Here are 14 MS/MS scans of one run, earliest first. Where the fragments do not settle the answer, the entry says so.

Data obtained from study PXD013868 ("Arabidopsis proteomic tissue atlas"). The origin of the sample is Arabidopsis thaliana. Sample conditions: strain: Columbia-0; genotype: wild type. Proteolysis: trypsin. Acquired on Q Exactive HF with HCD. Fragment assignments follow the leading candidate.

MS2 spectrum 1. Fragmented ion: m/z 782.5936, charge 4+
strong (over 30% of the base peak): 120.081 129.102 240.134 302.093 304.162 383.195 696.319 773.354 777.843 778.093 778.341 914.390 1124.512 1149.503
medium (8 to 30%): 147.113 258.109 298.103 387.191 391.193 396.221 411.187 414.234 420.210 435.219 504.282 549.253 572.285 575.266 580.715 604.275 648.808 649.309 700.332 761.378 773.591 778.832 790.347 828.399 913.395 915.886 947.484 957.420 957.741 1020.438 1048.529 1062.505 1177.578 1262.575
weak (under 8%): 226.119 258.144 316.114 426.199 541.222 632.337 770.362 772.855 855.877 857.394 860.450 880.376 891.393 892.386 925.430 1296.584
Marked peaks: b2 226.119; y2 304.162; y3 391.193; b14-NH3++ 696.319; y7 773.354
Candidate: QPNTRPHGSGSTSTHHSDDESHHSGTSER picked at isotope +2
Posterior probability: 60%

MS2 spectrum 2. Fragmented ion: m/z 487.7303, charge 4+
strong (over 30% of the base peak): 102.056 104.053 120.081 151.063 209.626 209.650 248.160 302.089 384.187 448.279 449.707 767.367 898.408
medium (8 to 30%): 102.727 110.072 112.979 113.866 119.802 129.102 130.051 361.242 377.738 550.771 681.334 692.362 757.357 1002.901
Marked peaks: imm E 102.056; imm M 104.053; imm H 110.072; y1-H2O 129.102; y2 248.160; y3 361.242; b7++ 384.187; y4 448.279; b8++ 449.707; b7 767.367; b8 898.408
Candidate: KHSEVGEMVEEDESLTK picked at isotope +1
Posterior probability: 90%
Explained intensity: 39%
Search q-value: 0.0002

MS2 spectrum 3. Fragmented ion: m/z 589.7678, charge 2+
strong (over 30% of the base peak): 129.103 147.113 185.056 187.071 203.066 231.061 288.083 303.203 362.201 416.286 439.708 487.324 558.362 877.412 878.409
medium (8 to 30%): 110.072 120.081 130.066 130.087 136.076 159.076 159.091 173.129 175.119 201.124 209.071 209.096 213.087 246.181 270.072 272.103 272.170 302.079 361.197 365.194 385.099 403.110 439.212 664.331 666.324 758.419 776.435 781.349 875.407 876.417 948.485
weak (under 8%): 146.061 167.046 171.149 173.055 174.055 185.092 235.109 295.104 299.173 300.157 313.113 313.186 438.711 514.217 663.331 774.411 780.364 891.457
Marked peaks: y1-H2O 129.103; y1-NH3 130.087; y1 147.113; imm W 159.091; int(DG) 173.055; a2 203.066; b2 231.061; y2 246.181; b3-H2O 270.072; b3 288.083; y3 303.203; int(AAIG) 313.186; b4-H2O 385.099; b4 403.110; y4 416.286; y5 487.324; y6 558.362; y7 776.435; y8 891.457; y9 948.485
Candidate: DDGDW[Dioxidation]AAIGVK
Posterior probability: 90%
Explained intensity: 47%
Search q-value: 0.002

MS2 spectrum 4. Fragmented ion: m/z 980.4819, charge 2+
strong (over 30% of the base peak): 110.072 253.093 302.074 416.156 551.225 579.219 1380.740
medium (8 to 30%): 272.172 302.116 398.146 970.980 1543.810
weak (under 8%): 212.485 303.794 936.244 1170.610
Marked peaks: imm H 110.072; b2 253.093; y2 272.172; b3-H2O 398.146; b3 416.156; a4 551.225; b4 579.219; parent-H2O++ 970.980; y10 1170.610; y12 1380.740; y13 1543.810
Candidate: HDYYPLTLEAQEQVPR picked at isotope +1
Posterior probability: 90%
Explained intensity: 85%
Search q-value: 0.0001

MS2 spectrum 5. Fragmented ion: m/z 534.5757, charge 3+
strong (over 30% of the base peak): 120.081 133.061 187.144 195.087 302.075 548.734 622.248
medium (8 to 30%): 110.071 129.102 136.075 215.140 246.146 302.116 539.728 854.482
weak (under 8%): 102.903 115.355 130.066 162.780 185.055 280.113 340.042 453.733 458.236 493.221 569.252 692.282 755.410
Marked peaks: imm H 110.071; imm F 120.081; y1 133.061; b2 195.087; y2 246.146; b9-H2O++ 539.728; b9++ 548.734; b5 569.252; b10++ 622.248
Candidate: GHGVW[Dioxidation]HFDQM[Oxidation]LLN
Posterior probability: 85%
Explained intensity: 53%
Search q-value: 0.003

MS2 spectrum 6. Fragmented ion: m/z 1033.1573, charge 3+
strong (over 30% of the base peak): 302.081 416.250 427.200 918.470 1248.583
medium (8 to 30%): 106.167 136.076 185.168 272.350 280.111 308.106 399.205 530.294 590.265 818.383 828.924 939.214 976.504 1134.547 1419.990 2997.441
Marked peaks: imm Y 136.076; y4 416.250; y5 530.294; y8 918.470; b9-H2O 976.504; y10 1134.547; y11 1248.583
Candidate: ELIHSLEATYM[Oxidation]NDTTLNTDPYQNPTAK picked at isotope +1
Posterior probability: 60%

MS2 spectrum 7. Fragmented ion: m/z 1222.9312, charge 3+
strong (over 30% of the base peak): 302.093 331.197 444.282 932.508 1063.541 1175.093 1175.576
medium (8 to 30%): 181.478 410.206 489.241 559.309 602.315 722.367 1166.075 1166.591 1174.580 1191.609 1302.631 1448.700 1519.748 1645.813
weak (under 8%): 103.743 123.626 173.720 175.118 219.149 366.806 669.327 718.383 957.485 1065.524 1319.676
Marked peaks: a2 219.149; y3 331.197; b3 410.206; y4 444.282; y5 559.309; int(PLYDL) 602.315; y6 722.367; y8 932.508; y9 1063.541; y10-NH3 1174.580; y10-NH3 13C 1175.576; y10 1191.609; y11-NH3 1302.631; y11 1319.676; y12 1448.700; y13 1519.748; b14 1645.813
Candidate: VFYFPQGHIEQVEASTNQAAEQQMPLYDLPSK picked at isotope +1
Posterior probability: 80%

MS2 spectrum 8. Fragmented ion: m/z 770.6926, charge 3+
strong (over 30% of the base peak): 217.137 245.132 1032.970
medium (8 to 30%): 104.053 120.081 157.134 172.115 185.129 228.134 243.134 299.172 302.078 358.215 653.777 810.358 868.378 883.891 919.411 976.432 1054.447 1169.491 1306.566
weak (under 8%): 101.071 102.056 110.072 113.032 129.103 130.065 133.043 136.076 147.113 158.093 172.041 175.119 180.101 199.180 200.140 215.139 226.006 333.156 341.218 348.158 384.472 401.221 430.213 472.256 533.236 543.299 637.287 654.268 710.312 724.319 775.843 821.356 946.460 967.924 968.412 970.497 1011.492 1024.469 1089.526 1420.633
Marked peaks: imm E 102.056; imm M 104.053; imm H 110.072; imm F 120.081; y1-NH3 158.093; y1 175.119; int(LN-CO) 200.140; int(EL-CO) 215.139; a2 217.137; int(LN) 228.134; int(EL) 243.134; b2 245.132; int(LNA) 299.172; int(NAF) 333.156; int(ILN) 341.218; int(FAE) 348.158; b3 358.215; b4 472.256; b5 543.299; y7 637.287; y13++ 653.777; y14++ 710.312; y8 724.319; y16++ 810.358; y10 868.378; y17++ 883.891; y18++ 919.411; y19-NH3++ 967.924; y19++ 976.432; b20++ 1024.469; y20++ 1032.970; y11 1054.447; y21++ 1089.526; y12 1169.491; y13 1306.566
Candidate: MILNAFAELHDWGSSGSSGSSR picked at isotope +1
Posterior probability: 99%
Explained intensity: 79%
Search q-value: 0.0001

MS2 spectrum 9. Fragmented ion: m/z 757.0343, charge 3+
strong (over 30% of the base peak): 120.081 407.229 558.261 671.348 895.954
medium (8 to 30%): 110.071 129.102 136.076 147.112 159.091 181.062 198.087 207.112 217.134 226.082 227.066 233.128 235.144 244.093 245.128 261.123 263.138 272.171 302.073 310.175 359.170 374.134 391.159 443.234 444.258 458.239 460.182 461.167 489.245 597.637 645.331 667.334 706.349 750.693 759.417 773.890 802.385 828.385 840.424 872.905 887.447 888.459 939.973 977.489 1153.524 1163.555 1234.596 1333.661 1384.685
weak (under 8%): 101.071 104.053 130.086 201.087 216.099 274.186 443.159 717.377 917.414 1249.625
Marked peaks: a1 101.071; imm H 110.071; imm F 120.081; y1-H2O 129.102; y1-NH3 130.086; imm Y 136.076; y1 147.112; imm W 159.091; a2 216.099; int(PF-CO) 217.134; b2-H2O 226.082; b2-NH3 227.066; int(PY-CO) 233.128; int(YV-CO) 235.144; b2 244.093; int(PF) 245.128; int(PY) 261.123; int(YV) 263.138; y2 310.175; int(PFN) 359.170; b3-NH3 374.134; b3 391.159; y3 407.229; int(PFNV) 458.239; b4-H2O 460.182; b4-NH3 461.167; y8++ 489.245; y11++ 667.334; parent-H2O+++ 750.693; y13++ 773.890; y7 840.424; b15-H2O++ 872.905; y15-NH3++ 887.447; y15++ 895.954; b8-H2O 917.414; y8 977.489; y9 1163.555; y10 1234.596; y11 1333.661
Candidate: QDFSPFNVVAWHGNYVPYK picked at isotope +1
Posterior probability: 99%
Explained intensity: 68%
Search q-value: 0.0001

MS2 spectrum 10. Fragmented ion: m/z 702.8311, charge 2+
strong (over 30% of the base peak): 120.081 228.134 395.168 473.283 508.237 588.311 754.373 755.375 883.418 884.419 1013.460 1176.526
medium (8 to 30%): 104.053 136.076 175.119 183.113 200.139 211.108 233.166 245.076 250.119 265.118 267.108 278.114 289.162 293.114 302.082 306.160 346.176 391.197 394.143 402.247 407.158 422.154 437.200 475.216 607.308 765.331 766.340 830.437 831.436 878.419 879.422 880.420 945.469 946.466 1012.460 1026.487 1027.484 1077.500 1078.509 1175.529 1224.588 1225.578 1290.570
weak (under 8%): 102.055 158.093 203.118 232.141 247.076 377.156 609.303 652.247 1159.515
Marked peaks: imm E 102.055; imm M 104.053; imm F 120.081; imm Y 136.076; y1-NH3 158.093; y1 175.119; a2 200.139; b2-NH3 211.108; b2 228.134; y2 306.160; b3 391.197; int(NYE) 407.158; int(YEE) 422.154; y3 437.200; y4 508.237; y5 607.308; y6 754.373; y6 13C 755.375; y7 883.418; y7 13C 884.419; y8 1012.460; y8 13C 1013.460; y9 1175.529; y9 13C 1176.526
Candidate: INYEEFVAMMR picked at isotope +2
Posterior probability: 99%
Explained intensity: 55%
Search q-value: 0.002

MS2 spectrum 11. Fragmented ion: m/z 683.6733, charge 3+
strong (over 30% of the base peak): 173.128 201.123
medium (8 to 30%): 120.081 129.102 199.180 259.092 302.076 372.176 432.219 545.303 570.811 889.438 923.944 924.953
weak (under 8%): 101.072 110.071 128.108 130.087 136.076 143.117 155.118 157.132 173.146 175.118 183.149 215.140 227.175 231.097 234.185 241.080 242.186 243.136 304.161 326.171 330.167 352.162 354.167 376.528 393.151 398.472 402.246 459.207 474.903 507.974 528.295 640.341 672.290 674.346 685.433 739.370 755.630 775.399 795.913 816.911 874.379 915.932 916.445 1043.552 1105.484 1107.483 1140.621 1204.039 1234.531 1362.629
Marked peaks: imm Q 101.072; a2 173.128; y1 175.118; int(II-CO) 199.180; b2 201.123; int(EI-CO) 215.140; int(II) 227.175; int(TE) 231.097; int(EE-H2O) 241.080; int(IK) 242.186; int(EI) 243.136; int(EE) 259.092; y2 304.161; b3 330.167; int(EEI-H2O) 354.167; int(EEI) 372.176; y3 432.219; b4 459.207; y4 545.303; y5 674.346; y11++ 739.370; y6 775.399; y12++ 795.913; y7 889.438; y14-NH3++ 916.445; y14++ 924.953
Candidate: TVEEIIKEW[Dioxidation]NTELQER
Posterior probability: 85%
Explained intensity: 62%
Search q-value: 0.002

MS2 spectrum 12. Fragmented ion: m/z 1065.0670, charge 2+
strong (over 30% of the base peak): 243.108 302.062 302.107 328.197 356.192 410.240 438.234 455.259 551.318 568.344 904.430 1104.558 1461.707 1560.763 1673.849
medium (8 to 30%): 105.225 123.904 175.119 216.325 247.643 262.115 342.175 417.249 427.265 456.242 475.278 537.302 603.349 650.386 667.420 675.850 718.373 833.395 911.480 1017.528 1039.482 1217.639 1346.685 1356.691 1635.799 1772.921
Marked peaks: y1 175.119; b3 243.108; a4 328.197; b4 356.192; y3 417.249; a5 427.265; b5-NH3 438.234; b5 455.259; b6-NH3 551.318; b6 568.344; y5 603.349; b7-NH3 650.386; b7 667.420; y6 718.373; y7 833.395; y8 904.430; b9 911.480; y9 1017.528; y10 1104.558; y11 1217.639; y12 1346.685; y13 1461.707; y14 1560.763; y15 1673.849; y16 1772.921
Candidate: AGNIVLVDEISLADDSVLER picked at isotope +1
Posterior probability: 99%
Explained intensity: 77%
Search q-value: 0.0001

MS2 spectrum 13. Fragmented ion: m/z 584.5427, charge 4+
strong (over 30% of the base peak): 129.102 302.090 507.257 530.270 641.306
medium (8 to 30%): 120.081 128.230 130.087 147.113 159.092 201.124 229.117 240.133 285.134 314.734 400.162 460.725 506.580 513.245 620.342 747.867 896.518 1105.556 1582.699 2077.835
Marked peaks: imm F 120.081; y1-H2O 129.102; y1-NH3 130.087; y1 147.113; imm W 159.092; int(LS) 201.124; int(DL) 229.117; b2 285.134; b3 400.162; y4 507.257; b4 513.245; y5 620.342; b5 641.306; y9 1105.556
Candidate: FHDLQLSMEKLENELSSWK picked at isotope +1
Posterior probability: 90%
Explained intensity: 59%
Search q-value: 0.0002

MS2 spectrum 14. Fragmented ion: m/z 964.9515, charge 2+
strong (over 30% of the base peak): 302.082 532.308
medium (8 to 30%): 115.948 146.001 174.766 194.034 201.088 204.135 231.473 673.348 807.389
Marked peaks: b2 201.088; y2 204.135; y5 532.308; y13++ 807.389
Candidate: AENPFDWM[Oxidation]EFISLQGK picked at isotope +1
Posterior probability: 75%
Other contenders: AENPFDW[Oxidation]MEFISLQGK picked at isotope +1, probability 15%